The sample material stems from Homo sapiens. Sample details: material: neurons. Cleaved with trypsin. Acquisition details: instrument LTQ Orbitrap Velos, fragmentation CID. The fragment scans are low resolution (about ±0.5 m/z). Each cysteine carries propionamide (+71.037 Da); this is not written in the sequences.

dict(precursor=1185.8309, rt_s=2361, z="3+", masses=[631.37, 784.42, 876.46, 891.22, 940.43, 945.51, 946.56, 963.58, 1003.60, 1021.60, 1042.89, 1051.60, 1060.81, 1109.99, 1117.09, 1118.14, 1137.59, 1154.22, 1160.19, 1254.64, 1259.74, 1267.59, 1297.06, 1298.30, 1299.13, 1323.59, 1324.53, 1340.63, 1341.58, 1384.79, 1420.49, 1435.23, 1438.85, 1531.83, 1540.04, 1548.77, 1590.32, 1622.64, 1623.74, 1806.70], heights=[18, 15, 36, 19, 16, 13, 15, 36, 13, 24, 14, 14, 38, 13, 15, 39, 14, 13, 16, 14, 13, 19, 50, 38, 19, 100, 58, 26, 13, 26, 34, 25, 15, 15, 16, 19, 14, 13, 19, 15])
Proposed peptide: KEGGGDSSASSPTEEEQEQGEIGACSDEGTAQEGK
Est. probability: 0.90
Formula: C138H219N41O67S | Mass error: -0.1 ppm | Explained intensity: 52% | From protein: MARCKS-related protein (MARCKSL1, P49006) | Protein positions: 110-144 | Taxon: Homo sapiens | Measured neutral mass: 3554.471 Da | Residues whose order the peaks leave open: K1-S7, S8-S10, P12-Q17, E18-E21, G23-C25, S26-K35
Fragment matches: y13 = 1323.59; y13 13C = 1324.53; y24^2 = 1297.06; b21^2 = 1060.81; b10 = 876.46; b11 = 963.58; y25^2 = 1340.63; y10 = 1021.60; b7 = 631.37; y18^2 = 940.43; b16-NH3 = 1531.83; b11-NH3 = 946.56; b22^2 = 1117.09; b21-H2O^2 = 1051.60; b11-H2O = 945.51; y10-H2O = 1003.60